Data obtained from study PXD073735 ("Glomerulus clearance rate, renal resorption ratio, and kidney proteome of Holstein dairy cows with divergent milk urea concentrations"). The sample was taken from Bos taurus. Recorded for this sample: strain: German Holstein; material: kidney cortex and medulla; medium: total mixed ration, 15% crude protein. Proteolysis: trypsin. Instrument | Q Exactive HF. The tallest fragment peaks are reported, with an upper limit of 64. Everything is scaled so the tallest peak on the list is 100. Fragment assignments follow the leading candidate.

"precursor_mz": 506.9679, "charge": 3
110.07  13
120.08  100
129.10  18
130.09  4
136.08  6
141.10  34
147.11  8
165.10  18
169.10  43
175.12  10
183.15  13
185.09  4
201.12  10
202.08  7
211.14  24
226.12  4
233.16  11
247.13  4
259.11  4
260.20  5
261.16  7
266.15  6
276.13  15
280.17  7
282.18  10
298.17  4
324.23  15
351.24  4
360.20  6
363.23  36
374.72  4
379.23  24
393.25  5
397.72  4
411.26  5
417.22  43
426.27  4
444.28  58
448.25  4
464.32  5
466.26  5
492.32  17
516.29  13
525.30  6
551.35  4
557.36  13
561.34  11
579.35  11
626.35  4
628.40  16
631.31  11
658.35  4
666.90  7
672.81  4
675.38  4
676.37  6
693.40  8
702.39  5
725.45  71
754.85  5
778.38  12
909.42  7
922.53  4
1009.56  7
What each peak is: 147.11 y(1) +K; 260.20 y(2) +I; 444.28 y(4) +PS; 557.36 y(5) +L; 628.40 y(6) +A; 725.45 y(7) +P; 363.23 y(7)^2+; 169.10 b(2) +PA; 266.15 b(3) +P; 379.23 b(4) +L; 492.32 b(5) +L; 579.35 b(6) +S; 693.40 b(7) +N; 129.10 y(1)-H2O; 130.09 y(1)-NH3; 426.27 y(4)-H2O; 922.53 y(9)-H2O; 1009.56 y(10)-H2O; 666.90 y(13)-H2O^2+; 561.34 b(6)-H2O; 675.38 b(7)-H2O; 676.37 b(7)-NH3; 141.10 a(2); 351.24 a(4); 464.32 a(5); 551.35 a(6); 183.15 int PL-CO; 185.09 int PS; 201.12 int LS; 202.08 int SN; 211.14 int PL; 280.17 int LPS-H2O; 282.18 int APL; 298.17 int LPS; 324.23 int PLL; 411.26 int PLLS; 466.26 int PALPS; 525.30 int PLLSN
Proposed peptides:
- PAPLLSNTPALPSIK: 0.99
Mods: none
Chemical formula: C70H119N17O20
Intensity explained: 62%
From protein: Alpha-methylacyl-CoA racemase (AMACR, Q148I9)
Position in protein: 326-340
Species: Bos taurus
Neutral mass: 1517.882 Da